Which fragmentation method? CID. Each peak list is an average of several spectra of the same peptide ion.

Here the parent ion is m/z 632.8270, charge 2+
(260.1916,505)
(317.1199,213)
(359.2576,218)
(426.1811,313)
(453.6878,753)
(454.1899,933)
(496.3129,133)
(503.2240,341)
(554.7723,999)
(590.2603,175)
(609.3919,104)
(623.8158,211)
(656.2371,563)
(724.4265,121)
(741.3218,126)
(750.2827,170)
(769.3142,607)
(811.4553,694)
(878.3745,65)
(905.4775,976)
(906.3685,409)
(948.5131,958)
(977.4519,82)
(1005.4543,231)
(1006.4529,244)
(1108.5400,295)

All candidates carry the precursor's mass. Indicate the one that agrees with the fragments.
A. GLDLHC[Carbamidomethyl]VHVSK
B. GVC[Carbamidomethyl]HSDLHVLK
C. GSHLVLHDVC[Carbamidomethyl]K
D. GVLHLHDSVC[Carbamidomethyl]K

B, that is, GVC[Carbamidomethyl]HSDLHVLK. In terms of matched b and y ions, the counts are 0 for A, 17 for B, 0 for C and 2 for D.

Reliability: 0.99
Marked peaks: y2 260.1916; b3 317.1199; y3 359.2576; a4 426.1811; b8^2 453.6878; b4 454.1899; y4 496.3129; b9^2 503.2240; y9^2 554.7723; y5 609.3919; precursor-18^2 623.8158; b6 656.2371; y6 724.4265; a7 741.3218; b7 769.3142; y7 811.4553; a8 878.3745; b8 906.3685; y8 948.5131; a9 977.4519; b9 1005.4543; b9 13C 1006.4529; y9 1108.5400